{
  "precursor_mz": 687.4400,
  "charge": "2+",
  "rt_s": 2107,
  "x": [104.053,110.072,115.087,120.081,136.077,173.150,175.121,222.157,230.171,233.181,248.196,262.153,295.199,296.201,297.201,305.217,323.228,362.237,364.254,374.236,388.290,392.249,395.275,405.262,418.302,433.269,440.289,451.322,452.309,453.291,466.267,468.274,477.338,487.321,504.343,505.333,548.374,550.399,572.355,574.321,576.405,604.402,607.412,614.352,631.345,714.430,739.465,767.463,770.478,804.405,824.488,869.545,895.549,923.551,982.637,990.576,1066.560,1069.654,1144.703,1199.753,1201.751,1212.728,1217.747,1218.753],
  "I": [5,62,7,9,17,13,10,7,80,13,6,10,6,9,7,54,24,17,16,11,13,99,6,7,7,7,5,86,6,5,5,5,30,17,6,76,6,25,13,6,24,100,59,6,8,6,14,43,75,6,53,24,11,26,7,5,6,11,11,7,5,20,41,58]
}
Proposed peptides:
- (tmtpro)-SIVYGVK(tmtpro) | confident, 99%
Elemental formula: C52[13C]14H110N10[15N]4O16
Precursor error: +5.8 ppm
Explained intensity: 56%
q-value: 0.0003
Protein match: Shiftless antiviral inhibitor of ribosomal frameshifting protein homolog (Shfl, Q8CAK3)
Protein positions: 45-51
Precursor neutral mass: 1372.865 Da
Identified fragments:
m/z 136.077: immonium Y
m/z 305.217: tag ion
m/z 364.254: a1
m/z 392.249: b1
m/z 451.322: y1
m/z 477.338: a2
m/z 487.321: b2-H2O
m/z 505.333: b2
m/z 576.405: a3
m/z 604.402: b3
m/z 607.412: y3
m/z 767.463: b4
m/z 770.478: y4
m/z 824.488: b5
m/z 869.545: y5
m/z 923.551: b6
m/z 982.637: y6

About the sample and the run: Biological source: Mus musculus. Conditions of this sample: material: medial prefrontal cortex. Digestion: trypsin. Acquisition was done on Orbitrap Fusion Lumos.